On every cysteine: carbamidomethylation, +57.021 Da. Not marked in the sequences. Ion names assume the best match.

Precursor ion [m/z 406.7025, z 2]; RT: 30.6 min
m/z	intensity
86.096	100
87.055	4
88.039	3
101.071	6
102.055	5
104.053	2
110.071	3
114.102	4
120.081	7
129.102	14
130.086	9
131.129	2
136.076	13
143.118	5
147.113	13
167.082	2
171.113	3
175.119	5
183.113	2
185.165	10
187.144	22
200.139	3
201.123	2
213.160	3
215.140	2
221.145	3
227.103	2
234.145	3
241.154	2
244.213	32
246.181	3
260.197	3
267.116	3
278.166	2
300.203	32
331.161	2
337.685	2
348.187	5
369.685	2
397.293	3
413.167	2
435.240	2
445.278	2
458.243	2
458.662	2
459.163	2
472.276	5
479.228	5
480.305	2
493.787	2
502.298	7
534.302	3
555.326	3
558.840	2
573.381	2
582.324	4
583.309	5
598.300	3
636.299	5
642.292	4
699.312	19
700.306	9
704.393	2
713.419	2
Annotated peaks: 86.10 [imm L/I], 699.31 [y6], 129.10 [y1-18], 136.08 [imm Y], 147.11 [y1], 130.09 [y1-17], 348.19 [y3], 479.23 [y4], 143.12 [a2], 642.29 [y5], 87.06 [imm N], 171.11 [b2], 234.15 [y2], 104.05 [imm M], 331.16 [y3-17]
Match: IGYMNSK [almost certain]
Modifications: none
Calculated monoisotopic mass: 811.3898 Da
Error: +0.8 ppm
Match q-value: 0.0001
Protein match: Protein transport protein Sec24, putative (EHI_048310, A0A8U0WPL7)
Protein's organism: Entamoeba histolytica
Observed mass: 811.390 Da
Residues whose order the peaks leave open: none

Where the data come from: Sample source (organism): Entamoeba histolytica HM-1:IMSS. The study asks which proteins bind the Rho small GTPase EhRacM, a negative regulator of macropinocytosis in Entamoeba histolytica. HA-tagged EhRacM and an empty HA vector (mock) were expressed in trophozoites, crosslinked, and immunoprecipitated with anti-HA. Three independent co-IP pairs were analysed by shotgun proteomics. Sample conditions: strain: HM-1:IMSS; material: trophozoites; genotype: empty vector (pEhEx-HA mock); treatment: DSP crosslinking; medium: BIS medium; extract: anti-HA co-immunoprecipitation eluate. Proteins were cut into peptides with trypsin. Instrument of acquisition: Orbitrap Fusion Lumos.